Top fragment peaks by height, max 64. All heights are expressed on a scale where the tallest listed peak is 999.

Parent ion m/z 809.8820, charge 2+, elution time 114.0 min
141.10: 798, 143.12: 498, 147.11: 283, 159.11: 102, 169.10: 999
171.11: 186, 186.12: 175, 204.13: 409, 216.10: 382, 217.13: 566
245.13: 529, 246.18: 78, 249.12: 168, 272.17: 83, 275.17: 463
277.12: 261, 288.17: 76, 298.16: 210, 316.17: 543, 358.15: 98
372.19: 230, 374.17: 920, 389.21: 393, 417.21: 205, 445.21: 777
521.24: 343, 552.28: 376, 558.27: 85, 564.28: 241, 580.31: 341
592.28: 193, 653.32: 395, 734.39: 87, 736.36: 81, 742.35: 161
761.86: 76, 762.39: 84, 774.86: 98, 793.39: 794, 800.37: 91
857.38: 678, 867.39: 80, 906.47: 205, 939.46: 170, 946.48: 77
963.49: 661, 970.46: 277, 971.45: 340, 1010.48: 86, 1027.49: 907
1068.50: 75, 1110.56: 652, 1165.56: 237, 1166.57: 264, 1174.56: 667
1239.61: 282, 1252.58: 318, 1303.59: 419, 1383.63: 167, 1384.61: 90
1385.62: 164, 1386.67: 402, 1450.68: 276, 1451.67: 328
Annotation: 147.11 = y1; 204.13 = y2; 275.17 = y3; 389.21 = y4; 552.28 = y5; 653.32 = y6; 800.37 = y7; 857.38 = y8; 970.46 = y9; 1027.49 = y10; 1174.56 = y11; 1303.59 = y12; 1450.68 = y13; 169.10 = b2; 316.17 = b3; 445.21 = b4; 592.28 = b5; 762.39 = b7; 186.12 = y2-H2O; 372.19 = y4-NH3; 736.36 = y7-CH4SO; 793.39 = y8-CH4SO; 906.47 = y9-CH4SO; 963.49 = y10-CH4SO; 1110.56 = y11-CH4SO; 1239.61 = y12-CH4SO; 1386.67 = y13-CH4SO; 298.16 = b3-H2O; 141.10 = a2; 288.17 = a3; 417.21 = a4; 564.28 = a5; 734.39 = a7; 143.12 = internal GL-CO; 171.11 = internal GL; 217.13 = internal PF-CO; 245.13 = internal PF; 249.12 = internal FE-CO; 277.12 = internal FE; 374.17 = internal PFE; 521.24 = internal PFEF; 1451.67 = y13 iso1
Candidates, best first:
#1 APFEFGLGM(+15.99)TYNAGK - 0.99
Modified residues: oxidation on M9 | Monoisotopic mass: 1617.7497 Da | Precursor mass error: -0.2 ppm | Explained intensity: 83% | Observed mass: 1617.749 Da | Stretches of unproven order: A1-P2

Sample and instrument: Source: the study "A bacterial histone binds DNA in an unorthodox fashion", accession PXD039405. The sample: organism: Bdellovibrio bacteriovorus; material: cells; extract: whole cell extract; method: Q Exactive, HCD, 120 min gradient. The protein sample was treated with trypsin for digestion. The fragmentation method was HCD.